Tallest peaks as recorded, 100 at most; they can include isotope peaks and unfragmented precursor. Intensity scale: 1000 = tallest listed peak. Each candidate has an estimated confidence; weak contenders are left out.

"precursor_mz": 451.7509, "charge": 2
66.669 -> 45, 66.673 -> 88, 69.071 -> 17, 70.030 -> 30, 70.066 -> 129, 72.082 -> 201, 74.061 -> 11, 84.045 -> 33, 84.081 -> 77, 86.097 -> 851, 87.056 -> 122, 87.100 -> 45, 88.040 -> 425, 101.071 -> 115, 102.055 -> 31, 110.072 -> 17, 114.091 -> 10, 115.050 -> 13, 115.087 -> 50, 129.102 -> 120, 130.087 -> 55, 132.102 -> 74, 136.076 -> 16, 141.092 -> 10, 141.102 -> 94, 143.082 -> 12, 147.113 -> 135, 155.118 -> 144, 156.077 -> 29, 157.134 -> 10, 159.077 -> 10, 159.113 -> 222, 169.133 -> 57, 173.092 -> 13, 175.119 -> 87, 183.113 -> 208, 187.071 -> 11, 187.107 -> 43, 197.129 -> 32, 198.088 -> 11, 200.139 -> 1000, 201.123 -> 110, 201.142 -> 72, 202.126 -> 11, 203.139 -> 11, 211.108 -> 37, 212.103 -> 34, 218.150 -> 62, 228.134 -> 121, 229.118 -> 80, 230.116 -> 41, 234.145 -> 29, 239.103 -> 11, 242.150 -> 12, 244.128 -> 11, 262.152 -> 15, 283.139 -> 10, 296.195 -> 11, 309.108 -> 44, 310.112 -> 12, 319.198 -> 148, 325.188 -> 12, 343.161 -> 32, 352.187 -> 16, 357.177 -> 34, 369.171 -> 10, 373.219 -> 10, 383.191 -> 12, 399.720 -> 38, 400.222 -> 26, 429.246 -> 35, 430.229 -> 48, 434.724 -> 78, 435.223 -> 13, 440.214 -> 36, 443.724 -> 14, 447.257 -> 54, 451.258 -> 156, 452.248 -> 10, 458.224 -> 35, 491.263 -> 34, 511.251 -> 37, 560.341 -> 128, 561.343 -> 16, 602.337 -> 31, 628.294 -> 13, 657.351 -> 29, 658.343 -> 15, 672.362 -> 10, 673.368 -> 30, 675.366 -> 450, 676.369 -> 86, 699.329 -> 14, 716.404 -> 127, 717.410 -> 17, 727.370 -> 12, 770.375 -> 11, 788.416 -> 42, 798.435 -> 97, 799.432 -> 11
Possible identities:
1. NIDLQTAK [0.99]
Bonds covered: 6 of 7
From protein: PilN (pilN, Q306N5)
Residues: 193-200
Stretches of unproven order: N1-I2
Peak identities: a2 (200.139) | imm L/I (86.097) | y6 (675.366) | imm D (88.040) | y3 (319.198) | y1 (147.113) | y5 (560.341) | a1 (87.056) | b2 (228.134) | y1-H2O (129.102) | imm Q (101.071) | y2-NH3 (201.123) | y6 iso1 (676.369) | int(ID) (229.118) | imm K-NH3 (84.081) | a2 iso1 (201.142) | y2 (218.150) | y1-NH3 (130.087) | y4 (447.257) | y4-NH3 (430.229) | imm L/I iso1 (87.100) | int(QT) (230.116) | b2-NH3 (211.108) | y4-H2O (429.246) | int(DLQT) (458.224) | int(DLQ) (357.177) | int(QT-H2O) (212.103) | imm Q-NH3 (84.045) | b3 (343.161) | y6-H2O (657.351) | y5 iso1 (561.343) | y6-NH3 (658.343) | int(TA) (173.092) | int(LQ) (242.150) | imm T (74.061) | y2-NH3 iso1 (202.126)

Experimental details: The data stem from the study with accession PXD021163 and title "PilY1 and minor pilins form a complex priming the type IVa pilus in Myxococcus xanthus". In terms of species, the sample is from Myxococcus xanthus DK 1622. Sample details: strain: DK1622 derivative. The proteins were cleaved with trypsin. Note that the instrument was Q Exactive.